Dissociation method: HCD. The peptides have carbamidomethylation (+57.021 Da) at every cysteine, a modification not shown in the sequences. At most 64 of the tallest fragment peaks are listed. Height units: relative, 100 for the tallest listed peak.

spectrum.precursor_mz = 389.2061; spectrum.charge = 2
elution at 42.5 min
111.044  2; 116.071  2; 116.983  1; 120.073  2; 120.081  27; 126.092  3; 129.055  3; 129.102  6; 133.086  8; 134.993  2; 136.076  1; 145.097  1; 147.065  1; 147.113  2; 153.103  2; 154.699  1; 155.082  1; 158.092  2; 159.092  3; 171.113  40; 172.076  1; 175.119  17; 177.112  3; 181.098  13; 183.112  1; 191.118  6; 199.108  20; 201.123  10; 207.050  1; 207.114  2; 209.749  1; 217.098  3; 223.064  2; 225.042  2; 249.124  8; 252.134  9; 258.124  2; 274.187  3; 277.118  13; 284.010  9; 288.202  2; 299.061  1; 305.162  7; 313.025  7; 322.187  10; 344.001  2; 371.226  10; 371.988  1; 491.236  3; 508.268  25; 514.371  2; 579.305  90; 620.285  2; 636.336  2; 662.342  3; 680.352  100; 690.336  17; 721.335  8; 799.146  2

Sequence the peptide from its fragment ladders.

Neutral precursor mass: 776.398 Da, from m/z 389.2061 at charge 2+.

y series, read from the C-terminus, beginning at water plus a proton (19.018):
y1 175.119: +156.101 = R
y2 322.187: +147.068 = F
y3 508.268: +186.081 = W
y4 579.305: +71.037 = A
y5 680.352: +101.047 = T
Step from the final y ion to the whole peptide (MH+): 97.05 = P

The peptide matched here is PTAWFR; its mass is calculated as 776.397 Da.

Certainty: confident, 99%
Peak assignments: imm F = 120.081 | y1-NH3 = 158.092 | imm W = 159.092 | a2 = 171.113 | y1 = 175.119 | b2-H2O = 181.098 | b2 = 199.108 | b3-H2O = 252.134 | internal AW = 258.124 | y2-NH3 = 305.162 | y2 = 322.187 | y3 = 508.268 | y4 = 579.305 | y5-H2O = 662.342 | y5 = 680.352